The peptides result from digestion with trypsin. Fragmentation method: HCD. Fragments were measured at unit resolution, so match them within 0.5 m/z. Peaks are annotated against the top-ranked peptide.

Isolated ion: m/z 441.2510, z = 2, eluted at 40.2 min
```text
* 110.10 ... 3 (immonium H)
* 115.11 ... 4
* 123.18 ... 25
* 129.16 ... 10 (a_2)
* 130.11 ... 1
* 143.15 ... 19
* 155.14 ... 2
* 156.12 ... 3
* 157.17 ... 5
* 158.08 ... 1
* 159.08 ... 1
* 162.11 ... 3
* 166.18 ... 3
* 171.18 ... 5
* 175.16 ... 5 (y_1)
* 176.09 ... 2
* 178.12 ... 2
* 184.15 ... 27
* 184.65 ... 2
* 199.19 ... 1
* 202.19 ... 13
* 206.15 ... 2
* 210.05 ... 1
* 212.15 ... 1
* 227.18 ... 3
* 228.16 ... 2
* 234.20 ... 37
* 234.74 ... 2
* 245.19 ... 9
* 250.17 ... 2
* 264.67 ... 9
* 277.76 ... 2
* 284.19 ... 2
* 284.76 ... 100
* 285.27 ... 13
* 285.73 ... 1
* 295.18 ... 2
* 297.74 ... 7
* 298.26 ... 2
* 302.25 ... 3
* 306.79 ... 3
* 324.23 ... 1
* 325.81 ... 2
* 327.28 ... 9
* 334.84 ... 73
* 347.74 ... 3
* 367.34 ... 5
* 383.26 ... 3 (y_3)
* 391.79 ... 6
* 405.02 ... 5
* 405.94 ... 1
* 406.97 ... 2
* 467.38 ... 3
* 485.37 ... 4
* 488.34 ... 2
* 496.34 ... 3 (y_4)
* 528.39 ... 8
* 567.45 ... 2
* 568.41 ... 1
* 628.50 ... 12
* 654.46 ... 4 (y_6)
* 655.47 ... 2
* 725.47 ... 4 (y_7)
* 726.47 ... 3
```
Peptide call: GVASALAHR
Confidence in the match: 0.80
Neutral mass: 880.487 Da